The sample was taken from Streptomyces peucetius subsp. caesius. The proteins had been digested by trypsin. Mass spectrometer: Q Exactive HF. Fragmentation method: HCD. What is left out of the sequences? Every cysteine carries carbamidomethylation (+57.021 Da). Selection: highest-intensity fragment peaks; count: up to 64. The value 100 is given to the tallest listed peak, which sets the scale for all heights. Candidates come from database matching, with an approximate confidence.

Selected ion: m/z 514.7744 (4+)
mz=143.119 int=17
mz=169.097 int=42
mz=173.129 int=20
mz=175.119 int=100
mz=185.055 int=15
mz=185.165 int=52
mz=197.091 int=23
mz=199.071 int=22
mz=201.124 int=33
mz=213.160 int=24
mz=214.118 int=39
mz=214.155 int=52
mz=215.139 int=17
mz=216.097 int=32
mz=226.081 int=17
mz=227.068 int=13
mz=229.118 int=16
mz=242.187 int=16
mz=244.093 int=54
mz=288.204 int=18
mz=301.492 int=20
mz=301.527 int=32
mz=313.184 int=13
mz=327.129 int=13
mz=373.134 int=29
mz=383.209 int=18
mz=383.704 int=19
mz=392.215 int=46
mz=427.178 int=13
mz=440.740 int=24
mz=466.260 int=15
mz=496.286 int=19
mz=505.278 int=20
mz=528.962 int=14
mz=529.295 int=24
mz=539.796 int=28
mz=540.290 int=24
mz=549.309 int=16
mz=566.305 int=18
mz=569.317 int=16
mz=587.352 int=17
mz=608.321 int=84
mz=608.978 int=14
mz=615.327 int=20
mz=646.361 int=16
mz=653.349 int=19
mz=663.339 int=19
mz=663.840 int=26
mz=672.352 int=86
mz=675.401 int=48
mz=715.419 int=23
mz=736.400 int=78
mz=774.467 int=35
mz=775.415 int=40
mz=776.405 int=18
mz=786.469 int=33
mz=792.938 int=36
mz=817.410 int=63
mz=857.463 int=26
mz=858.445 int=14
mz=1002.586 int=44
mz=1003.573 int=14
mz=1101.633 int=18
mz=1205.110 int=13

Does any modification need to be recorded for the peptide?
No, none to report.

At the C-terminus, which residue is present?
Arginine, symbol R.

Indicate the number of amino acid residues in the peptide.
Peptide length = 16 residues.

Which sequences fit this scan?
VNEELKQHFRPEFLNR, 99%

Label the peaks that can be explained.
{"y1+": 175.119, "y10++": 672.352, "y9++": 608.321, "y11++": 736.400, "y6+": 775.415, "b2+": 214.118, "y12++": 792.938, "NEE internal": 373.134, "y8++": 539.796, "y13++": 857.463, "y10-NH3++": 663.840, "y12+++ 13C": 529.295, "b2-NH3+": 197.091, "y10-H2O++": 663.339, "y4+": 549.309, "y7++": 466.260, "y12+++": 528.962}

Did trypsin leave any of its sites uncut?
After K6; 1 in total.

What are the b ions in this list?
b2.

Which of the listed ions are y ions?
y1, y4, y6, y7, y8, y9, y10, y11, y12 and y13.

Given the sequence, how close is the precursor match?
The calculated m/z comes out at 514.7735, for an error of +1.7 ppm.